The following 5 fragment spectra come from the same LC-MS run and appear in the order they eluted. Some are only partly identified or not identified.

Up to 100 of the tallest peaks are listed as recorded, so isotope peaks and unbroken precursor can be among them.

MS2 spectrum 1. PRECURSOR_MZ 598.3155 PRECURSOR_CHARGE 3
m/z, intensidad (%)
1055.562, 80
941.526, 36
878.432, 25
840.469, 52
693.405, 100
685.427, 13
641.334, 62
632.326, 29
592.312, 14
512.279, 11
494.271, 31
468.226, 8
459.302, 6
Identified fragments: 459.302 [y3] | 693.405 [y5] | 840.469 [y6] | 941.526 [y7] | 1055.562 [y8] | 641.334 [y10^2] | 512.279 [b5] | 632.326 [y10-H2O^2] | 494.271 [b5-H2O] | 592.312 [precursor-H2O^3]
Hits:
- QAVVNPENTFFSVK[Carbamidomethyl]R - 40%
- another sequence or form - 60%
Precursor neutral mass: 1791.925 Da

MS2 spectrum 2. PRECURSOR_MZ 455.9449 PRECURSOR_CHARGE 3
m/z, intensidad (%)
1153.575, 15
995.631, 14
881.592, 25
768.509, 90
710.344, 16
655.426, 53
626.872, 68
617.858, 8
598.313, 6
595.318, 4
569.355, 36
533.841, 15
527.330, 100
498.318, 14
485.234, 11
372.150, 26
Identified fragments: 527.330 [y5] | 655.426 [y6] | 768.509 [y7] | 881.592 [y8] | 995.631 [y9] | 498.318 [y9^2] | 533.841 [y10^2] | 569.355 [y11^2] | 626.872 [y12^2] | 485.234 [b5] | 598.313 [b6] | 617.858 [y12-H2O^2] | 372.150 [int(DAAN)]
Hits:
- IDAANILKPALAR - 99%
Mass error: -0.8 ppm; Precursor neutral mass: 1364.813 Da; Termini: one end was not made by the enzyme

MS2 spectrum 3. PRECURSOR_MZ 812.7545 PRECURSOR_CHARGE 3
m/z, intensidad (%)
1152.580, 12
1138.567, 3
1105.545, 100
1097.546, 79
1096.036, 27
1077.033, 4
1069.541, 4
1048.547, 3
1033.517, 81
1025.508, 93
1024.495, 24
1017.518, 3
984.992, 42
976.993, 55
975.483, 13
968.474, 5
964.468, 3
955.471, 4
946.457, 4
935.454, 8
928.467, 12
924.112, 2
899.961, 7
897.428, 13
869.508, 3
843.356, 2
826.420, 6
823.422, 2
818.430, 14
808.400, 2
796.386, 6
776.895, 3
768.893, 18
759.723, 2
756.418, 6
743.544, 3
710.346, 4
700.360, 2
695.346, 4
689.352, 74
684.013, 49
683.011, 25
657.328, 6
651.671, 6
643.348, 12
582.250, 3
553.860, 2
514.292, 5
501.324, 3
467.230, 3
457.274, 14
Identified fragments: 501.324 [y4] | 768.893 [y14^2] | 818.430 [y15^2] | 899.961 [y16^2] | 928.467 [y17^2] | 984.992 [y18^2] | 1033.517 [y19^2] | 1077.033 [y20^2] | 1105.545 [y21^2]
Hits:
- LIGSPP[Oxidation]GYVGYTEGGQLTEAVRR - 35%
- another sequence or form - 65%
Precursor neutral mass: 2435.242 Da

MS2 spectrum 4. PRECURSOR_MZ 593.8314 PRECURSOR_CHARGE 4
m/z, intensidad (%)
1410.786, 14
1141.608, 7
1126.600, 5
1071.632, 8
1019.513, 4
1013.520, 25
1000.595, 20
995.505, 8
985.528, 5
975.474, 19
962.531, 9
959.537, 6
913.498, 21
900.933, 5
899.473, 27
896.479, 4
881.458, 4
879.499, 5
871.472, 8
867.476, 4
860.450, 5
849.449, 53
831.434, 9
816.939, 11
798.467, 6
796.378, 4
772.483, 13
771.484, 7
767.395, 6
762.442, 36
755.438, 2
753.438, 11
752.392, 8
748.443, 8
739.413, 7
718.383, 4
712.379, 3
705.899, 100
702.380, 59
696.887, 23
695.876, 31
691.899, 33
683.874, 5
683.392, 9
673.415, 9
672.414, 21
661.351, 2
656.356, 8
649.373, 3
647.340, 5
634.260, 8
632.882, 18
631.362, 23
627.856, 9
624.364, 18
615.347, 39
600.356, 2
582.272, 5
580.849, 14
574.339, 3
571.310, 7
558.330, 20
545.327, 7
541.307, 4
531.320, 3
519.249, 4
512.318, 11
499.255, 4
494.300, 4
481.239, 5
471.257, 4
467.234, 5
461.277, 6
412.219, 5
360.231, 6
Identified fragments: none made
Hits: unassigned
Precursor neutral mass: 2371.296 Da

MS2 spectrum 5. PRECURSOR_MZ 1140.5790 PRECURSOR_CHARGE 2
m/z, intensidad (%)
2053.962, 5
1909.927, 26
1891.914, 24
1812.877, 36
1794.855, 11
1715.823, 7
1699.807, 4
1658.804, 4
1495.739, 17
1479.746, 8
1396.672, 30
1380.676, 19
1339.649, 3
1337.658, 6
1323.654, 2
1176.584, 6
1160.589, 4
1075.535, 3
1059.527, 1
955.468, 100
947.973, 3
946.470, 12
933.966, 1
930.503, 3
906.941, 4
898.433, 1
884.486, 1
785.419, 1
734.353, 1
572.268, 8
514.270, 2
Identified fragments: none made
Hits: unidentified
Precursor neutral mass: 2279.143 Da

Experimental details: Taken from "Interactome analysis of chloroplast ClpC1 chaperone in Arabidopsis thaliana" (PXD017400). Sample species: Arabidopsis thaliana. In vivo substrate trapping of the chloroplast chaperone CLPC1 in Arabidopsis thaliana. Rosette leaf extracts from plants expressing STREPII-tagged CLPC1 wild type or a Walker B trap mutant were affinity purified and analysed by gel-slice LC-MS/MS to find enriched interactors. Sample conditions: material: rosette leaf, StrepTactin affinity eluate. The protein sample was treated with trypsin for digestion. These spectra were measured on Q Exactive.